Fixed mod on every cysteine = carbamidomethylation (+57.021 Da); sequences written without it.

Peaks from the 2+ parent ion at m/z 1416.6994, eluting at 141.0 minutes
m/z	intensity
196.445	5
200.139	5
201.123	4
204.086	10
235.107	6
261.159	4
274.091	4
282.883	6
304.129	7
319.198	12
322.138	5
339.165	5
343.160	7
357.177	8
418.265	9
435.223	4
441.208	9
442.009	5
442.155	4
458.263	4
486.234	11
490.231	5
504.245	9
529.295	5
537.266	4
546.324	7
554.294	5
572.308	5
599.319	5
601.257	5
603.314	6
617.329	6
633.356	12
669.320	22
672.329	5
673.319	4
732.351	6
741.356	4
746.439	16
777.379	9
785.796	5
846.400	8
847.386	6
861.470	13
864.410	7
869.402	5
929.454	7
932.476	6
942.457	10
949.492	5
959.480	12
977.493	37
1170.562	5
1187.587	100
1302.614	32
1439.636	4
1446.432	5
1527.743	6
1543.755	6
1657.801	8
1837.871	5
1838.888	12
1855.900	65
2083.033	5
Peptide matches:
  SLSSFLDNLPTNQIDPNDDLSQVTAK [very strong, 99%]
PTMs: none
Calculated monoisotopic mass: 2831.3825 Da
Error: +0.6 ppm
Backbone bonds with an ion: 14 of 25
Protein: Envoplakin a (evpla, A0A671YGU6)
Location: 737-762
Protein's organism: Sparus aurata
Order not shown by the fragments: S1-L2, S3-D7, P10-T11, Q13-I14, P16-D18, T24-K26
Peak labels:
200.139 → y2-H2O
201.123 → b2
235.107 → internal SF
261.159 → internal FL
304.129 → internal SSF-H2O
319.198 → y3
322.138 → internal SSF
343.160 → internal LDN
357.177 → b4-H2O
418.265 → y4
435.223 → internal LSSF
441.208 → internal PTNQ
442.155 → internal DPND
490.231 → internal FLDN
504.245 → b5-H2O
529.295 → y5-NH3
546.324 → y5
554.294 → internal PTNQI
617.329 → b6-H2O
633.356 → y6
669.320 → internal PTNQID
732.351 → b7-H2O
746.439 → y7
846.400 → b8-H2O
847.386 → b8-NH3
861.470 → y8
864.410 → b8
949.492 → a9
959.480 → b9-H2O
977.493 → b9
1170.562 → y11-NH3
1187.587 → y11
1302.614 → y12
1543.755 → y14
1657.801 → y15
1838.888 → b17-H2O
1855.900 → y17
2083.033 → y19

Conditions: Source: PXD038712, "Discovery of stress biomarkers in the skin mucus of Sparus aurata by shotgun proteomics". Sample source (organism): Sparus aurata. Experimental condition: material: skin mucus; treatment: hypoxia. The enzyme used for digestion was trypsin. Instrument for these spectra: Q Exactive.